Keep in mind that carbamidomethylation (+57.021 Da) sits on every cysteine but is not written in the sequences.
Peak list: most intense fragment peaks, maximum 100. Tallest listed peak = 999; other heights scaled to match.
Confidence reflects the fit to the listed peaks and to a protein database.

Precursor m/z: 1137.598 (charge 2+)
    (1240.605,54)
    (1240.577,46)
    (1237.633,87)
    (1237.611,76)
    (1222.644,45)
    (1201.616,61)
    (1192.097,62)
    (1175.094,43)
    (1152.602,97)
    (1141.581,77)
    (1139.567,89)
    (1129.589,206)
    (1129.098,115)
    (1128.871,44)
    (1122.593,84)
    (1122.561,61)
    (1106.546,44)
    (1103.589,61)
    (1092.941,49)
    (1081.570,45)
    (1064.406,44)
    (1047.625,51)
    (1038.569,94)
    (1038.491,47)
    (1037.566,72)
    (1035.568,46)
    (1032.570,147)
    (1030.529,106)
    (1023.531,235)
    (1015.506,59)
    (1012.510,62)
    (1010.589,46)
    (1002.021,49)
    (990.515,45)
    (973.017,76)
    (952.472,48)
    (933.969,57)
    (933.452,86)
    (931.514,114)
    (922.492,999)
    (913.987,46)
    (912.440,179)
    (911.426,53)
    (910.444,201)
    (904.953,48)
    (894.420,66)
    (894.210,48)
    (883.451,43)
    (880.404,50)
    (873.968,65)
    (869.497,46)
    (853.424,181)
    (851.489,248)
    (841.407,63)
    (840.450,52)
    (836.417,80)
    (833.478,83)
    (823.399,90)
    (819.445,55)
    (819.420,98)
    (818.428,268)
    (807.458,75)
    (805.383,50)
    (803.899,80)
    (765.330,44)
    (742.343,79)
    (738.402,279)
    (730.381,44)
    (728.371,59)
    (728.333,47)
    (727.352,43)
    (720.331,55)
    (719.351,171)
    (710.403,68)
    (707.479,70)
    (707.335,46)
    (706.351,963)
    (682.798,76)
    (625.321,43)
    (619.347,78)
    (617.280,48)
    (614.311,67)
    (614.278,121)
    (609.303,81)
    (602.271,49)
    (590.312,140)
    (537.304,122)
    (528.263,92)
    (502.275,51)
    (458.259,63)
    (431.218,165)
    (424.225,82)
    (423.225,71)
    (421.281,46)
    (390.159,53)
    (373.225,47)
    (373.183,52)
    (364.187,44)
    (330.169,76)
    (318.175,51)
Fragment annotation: 922.492: y17++, 706.351: y7, 738.402: b7, 851.489: b8, 1023.531: y10, 910.444: y9, 853.424: y8, 431.218: b4, 1129.098: prec-NH3++, 1030.529: y19++, 1152.602: b10, 528.263: b5, 1122.593: y11, 833.478: b8-H2O, 609.303: y6, 1237.611: y12, 330.169: b3, 973.017: y18++, 1037.566: b9, 873.968: y16++, 318.175: y3, 421.281: PPIL internal, 913.987: y17-NH3++, 625.321: b6
Call: ITDTPPILWDVLGFPGSFGNK
Probability correct: 99%
Modified residues: none
Intensity explained: 45%
Bond coverage: 15 of 20
Protein match: Carboxypeptidase (EDS130_LOCUS41902, A0A813YDE1)
Location: 337-357
Precursor neutral mass: 2273.181 Da
Order not shown by the fragments: I1-T2, G16-F18, G19-K21

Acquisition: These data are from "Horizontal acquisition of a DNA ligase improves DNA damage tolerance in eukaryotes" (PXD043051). The sample material stems from Adineta vaga. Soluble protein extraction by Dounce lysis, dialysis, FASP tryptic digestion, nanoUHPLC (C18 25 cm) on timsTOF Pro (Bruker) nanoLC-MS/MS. Experimental condition: material: whole animal soluble protein extract. Proteolysis: trypsin. Data acquired on timsTOF Pro.